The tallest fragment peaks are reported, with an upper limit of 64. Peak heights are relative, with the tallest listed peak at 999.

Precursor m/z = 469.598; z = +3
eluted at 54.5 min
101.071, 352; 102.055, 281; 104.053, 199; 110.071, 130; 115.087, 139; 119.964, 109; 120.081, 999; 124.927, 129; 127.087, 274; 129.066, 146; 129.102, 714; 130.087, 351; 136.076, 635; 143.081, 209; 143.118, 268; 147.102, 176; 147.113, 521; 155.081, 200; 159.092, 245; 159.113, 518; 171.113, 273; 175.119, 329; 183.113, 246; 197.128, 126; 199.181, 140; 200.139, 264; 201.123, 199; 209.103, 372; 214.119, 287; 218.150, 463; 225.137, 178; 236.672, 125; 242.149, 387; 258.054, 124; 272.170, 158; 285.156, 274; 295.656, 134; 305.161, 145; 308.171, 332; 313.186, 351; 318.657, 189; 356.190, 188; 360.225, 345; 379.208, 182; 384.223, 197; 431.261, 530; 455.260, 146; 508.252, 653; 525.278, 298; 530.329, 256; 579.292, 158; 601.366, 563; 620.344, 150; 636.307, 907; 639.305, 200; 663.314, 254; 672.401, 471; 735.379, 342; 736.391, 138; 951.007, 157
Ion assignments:
- 147.113: y1 +K
- 218.150: y2 +A
- 360.225: y4 +AA
- 431.261: y5 +A
- 530.329: y6 +V
- 601.366: y7 +A
- 672.401: y8 +A
- 209.103: b2 +AH
- 308.171: b3 +V
- 379.208: b4 +A
- 508.252: b5 +E
- 636.307: b6 +Q
- 318.657: b6 2+
- 735.379: b7 +V
- 129.102: y1-H2O
- 130.087: y1-NH3
- 200.139: y2-H2O
- 201.123: y2-NH3
- 214.119: int AAA
- 242.149: int VAA
- 285.156: int AAAA
- 313.186: int AAVA
- 101.071: imm. Q
- 102.055: imm. E
- 110.071: imm. H
ID: AHVAEQVAAVAAAAK [secure]
Formula: C61H103N19O19; Calculated mass: 1405.7678 Da; Species: Chlamydomonas reinhardtii; Measured neutral mass: 1405.772 Da

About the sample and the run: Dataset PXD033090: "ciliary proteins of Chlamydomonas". Sample from Chlamydomonas reinhardtii. Sample conditions: strain: 21gr (CC-1690, mt+); genotype: wild type; material: cilia. The digestion used trypsin. Run on Q Exactive HF, fragmented with HCD.